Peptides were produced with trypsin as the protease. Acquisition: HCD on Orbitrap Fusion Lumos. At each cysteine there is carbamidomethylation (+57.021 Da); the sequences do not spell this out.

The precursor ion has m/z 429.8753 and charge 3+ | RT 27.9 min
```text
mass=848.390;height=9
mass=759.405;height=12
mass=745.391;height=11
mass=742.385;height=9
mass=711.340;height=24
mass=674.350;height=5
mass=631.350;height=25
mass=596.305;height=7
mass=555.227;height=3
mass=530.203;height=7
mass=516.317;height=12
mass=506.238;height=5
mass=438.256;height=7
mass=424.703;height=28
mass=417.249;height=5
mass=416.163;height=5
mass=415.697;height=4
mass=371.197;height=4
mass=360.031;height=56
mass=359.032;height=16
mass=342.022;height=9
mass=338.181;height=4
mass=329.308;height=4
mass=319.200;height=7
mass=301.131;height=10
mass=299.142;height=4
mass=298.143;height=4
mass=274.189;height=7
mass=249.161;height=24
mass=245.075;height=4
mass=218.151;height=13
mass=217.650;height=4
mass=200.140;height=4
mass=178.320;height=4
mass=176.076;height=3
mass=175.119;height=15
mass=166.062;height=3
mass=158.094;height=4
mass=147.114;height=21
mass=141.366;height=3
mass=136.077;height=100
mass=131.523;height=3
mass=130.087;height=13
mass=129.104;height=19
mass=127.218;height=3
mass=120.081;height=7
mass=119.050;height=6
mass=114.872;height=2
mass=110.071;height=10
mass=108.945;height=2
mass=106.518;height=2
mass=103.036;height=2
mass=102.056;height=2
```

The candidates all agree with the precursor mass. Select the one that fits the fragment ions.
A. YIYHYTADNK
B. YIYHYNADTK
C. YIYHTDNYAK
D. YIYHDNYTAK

The answer is D, YIYHDNYTAK. The b and y ion matches total 5 for A, 5 for B, 6 for C and 8 for D.

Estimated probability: 99%
Fragment annotation:
y1: 147.114
y2: 218.151
y3: 319.200
y5: 596.305
y6: 711.340
y7: 848.390
y7^2: 424.703
y8^2: 506.238
y1-H2O: 129.104
y1-NH3: 130.087
y2-H2O: 200.140
y7-H2O^2: 415.697
a2: 249.161
internal-YH: 301.131
internal-YHDN: 530.203
imm H: 110.071
imm Y: 136.077